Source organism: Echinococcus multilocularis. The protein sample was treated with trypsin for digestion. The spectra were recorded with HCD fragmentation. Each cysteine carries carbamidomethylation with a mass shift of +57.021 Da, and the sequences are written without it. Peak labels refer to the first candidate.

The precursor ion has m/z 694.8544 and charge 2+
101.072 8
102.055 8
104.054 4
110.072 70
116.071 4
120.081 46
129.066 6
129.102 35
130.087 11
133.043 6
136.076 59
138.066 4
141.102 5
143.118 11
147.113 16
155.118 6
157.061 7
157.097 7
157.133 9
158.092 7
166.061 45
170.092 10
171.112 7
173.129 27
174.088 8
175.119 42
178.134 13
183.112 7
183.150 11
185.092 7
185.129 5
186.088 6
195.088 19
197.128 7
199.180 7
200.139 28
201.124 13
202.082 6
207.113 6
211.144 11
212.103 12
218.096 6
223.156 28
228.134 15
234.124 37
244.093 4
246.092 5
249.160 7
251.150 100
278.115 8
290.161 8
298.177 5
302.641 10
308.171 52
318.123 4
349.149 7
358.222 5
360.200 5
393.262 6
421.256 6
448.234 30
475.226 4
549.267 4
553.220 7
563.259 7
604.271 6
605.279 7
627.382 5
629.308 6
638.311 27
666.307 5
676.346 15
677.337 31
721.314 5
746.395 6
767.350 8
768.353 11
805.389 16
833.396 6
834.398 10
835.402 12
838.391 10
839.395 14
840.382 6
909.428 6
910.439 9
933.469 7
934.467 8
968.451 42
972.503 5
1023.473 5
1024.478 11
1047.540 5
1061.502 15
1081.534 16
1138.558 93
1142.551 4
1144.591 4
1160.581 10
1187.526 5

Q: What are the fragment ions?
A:
- immonium E, 102.055
- immonium H, 110.072
- immonium C(cam), 133.043
- immonium Y, 136.076
- int GI-CO, 143.118
- y1-NH3+, 158.092
- int GI, 171.112
- y1+, 175.119
- int HG, 195.088
- a2+, 223.156
- b2+, 251.150
- b3-H2O+, 290.161
- b3+, 308.171
- a4+, 393.262
- b4+, 421.256
- y3+, 448.234
- y4+, 563.259
- y10-H2O++, 629.308
- y10++, 638.311
- y5+, 676.346
- y6+, 805.389
- y7+, 968.451
- y8+, 1081.534
- y9+, 1138.558

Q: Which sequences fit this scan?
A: LHGIYELDCIR (confident, 99%)
Apparently also in the isolation window: SLYNAATLSMCR (2+, m/z 693.83): b2+ 201.124, b5+ 549.267, y4+ 553.220, y5+ 666.307, y6+ 767.350, y7+ 838.391, y8+ 909.428, y9+ 1023.473